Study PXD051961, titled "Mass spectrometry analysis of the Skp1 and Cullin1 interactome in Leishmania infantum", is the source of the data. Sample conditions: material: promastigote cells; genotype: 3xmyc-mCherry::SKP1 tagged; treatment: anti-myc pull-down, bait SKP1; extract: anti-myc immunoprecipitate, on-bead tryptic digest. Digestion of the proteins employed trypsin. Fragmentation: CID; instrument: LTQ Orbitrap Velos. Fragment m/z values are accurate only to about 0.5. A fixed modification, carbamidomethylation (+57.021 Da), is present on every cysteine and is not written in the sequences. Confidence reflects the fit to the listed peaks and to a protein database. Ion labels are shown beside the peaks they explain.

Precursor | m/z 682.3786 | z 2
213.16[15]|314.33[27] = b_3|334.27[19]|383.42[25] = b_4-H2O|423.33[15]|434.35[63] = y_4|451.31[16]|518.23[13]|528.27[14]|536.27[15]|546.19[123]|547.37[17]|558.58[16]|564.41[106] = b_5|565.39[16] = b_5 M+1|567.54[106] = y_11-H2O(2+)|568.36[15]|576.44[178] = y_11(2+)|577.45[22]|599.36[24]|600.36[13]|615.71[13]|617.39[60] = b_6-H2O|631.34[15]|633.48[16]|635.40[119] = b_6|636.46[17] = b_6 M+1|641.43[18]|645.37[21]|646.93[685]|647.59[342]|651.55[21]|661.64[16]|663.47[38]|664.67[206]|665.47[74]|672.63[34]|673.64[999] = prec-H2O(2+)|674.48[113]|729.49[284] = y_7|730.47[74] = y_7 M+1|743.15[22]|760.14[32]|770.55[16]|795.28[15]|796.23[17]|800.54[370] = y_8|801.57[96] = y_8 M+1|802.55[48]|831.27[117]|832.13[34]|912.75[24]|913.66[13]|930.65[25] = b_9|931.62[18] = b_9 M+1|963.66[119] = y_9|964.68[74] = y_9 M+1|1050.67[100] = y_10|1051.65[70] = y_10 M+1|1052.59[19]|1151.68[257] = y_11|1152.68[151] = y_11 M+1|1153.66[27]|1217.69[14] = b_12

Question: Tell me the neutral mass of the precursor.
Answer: Using (m/z − 1.00728) × 2, the mass is 1362.743 Da.

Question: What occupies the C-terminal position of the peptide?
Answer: Residue: lysine (K).

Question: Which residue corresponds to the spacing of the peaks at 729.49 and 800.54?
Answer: Between the peaks lies a gap of 71.05, matching alanine (A), for which the residue mass is 71.04.

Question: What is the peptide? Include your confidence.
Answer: {"VLTSYAPVVSAEK": "99%"}

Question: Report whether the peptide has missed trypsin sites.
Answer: Missed sites: 0.

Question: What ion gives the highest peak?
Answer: That's prec-H2O(2+) at m/z 673.64, in other words the whole peptide after loss of water.

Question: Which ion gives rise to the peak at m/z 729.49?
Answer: m/z 729.49 corresponds to y_7, i.e. the last 7 residues (PVVSAEK), charge 1+.